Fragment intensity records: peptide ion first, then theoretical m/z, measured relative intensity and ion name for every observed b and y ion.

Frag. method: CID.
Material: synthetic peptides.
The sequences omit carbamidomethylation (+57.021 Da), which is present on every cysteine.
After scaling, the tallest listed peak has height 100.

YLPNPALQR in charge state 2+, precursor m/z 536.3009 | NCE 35
175.119  1 "y(1)+"
244.153  1 "y(4)++"
277.155  7 "b(2)+"
292.679  1 "y(5)++"
303.178  1 "y(2)+"
349.701  1 "y(6)++"
374.207  1 "b(3)+"
398.227  100 "y(7)++"
416.262  1 "y(3)+"
454.769  1 "y(8)++"
487.299  1 "y(4)+"
488.250  1 "b(4)+"
584.352  8 "y(5)+"
585.303  2 "b(5)+"
656.340  1 "b(6)+"
698.394  1 "y(6)+"
769.424  1 "b(7)+"
795.447  26 "y(7)+"
897.483  1 "b(8)+"
908.531  1 "y(8)+"

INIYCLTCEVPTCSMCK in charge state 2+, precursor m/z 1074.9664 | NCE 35
307.143  1 "y(2)+"
341.218  1 "b(3)+"
438.184  1 "y(3)+"
491.711  1 "y(8)++"
504.282  1 "b(4)+"
525.216  4 "y(4)+"
556.233  1 "y(9)++"
636.248  1 "y(10)++"
664.312  2 "b(5)+"
685.247  3 "y(5)+"
686.772  1 "y(11)++"
743.314  1 "y(12)++"
777.396  3 "b(6)+"
786.294  2 "y(6)+"
878.444  2 "b(7)+"
883.347  100 "y(7)+"
904.861  4 "y(14)++"
961.403  3 "y(15)++"
982.415  12 "y(8)+"
1038.475  2 "b(8)+"
1111.458  5 "y(9)+"
1167.517  8 "b(9)+"
1266.586  39 "b(10)+"
1271.489  10 "y(10)+"
1363.638  1 "b(11)+"
1372.536  11 "y(11)+"
1464.686  1 "b(12)+"
1485.620  4 "y(12)+"
1624.717  2 "b(13)+"
1645.651  4 "y(13)+"
1711.749  1 "b(14)+"
1808.714  2 "y(14)+"
1842.789  1 "b(15)+"

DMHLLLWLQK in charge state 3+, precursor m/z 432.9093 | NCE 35
147.113  5 "y(1)+"
194.631  5 "y(3)++"
247.075  2 "b(2)+"
249.112  2 "b(4)++"
275.171  8 "y(2)+"
287.671  62 "y(4)++"
305.655  17 "b(5)++"
344.213  38 "y(5)++"
362.197  62 "b(6)++"
384.134  3 "b(3)+"
388.255  78 "y(3)+"
400.755  6 "y(6)++"
455.236  55 "b(7)++"
457.297  2 "y(7)++"
497.218  10 "b(4)+"
511.778  26 "b(8)++"
525.827  13 "y(8)++"
574.335  100 "y(4)+"
591.347  6 "y(9)++"
610.302  59 "b(5)+"
687.419  22 "y(5)+"
723.386  48 "b(6)+"
800.503  1 "y(6)+"
909.465  6 "b(7)+"
1022.549  1 "b(8)+"

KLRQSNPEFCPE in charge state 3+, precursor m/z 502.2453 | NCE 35
148.060  1 "y(1)+"
199.647  2 "b(3)++"
242.186  1 "b(2)+"
245.113  77 "y(2)+"
307.193  1 "b(5)++"
364.214  1 "b(6)++"
398.287  1 "b(3)+"
405.144  4 "y(3)+"
526.346  1 "b(4)+"
613.378  1 "b(5)+"
630.811  100 "b(10)++"
679.338  3 "b(11)++"
688.817  1 "y(11)++"
727.421  1 "b(6)+"
778.308  1 "y(6)+"
824.474  1 "b(7)+"
892.351  1 "y(7)+"
953.516  1 "b(8)+"
1100.585  1 "b(9)+"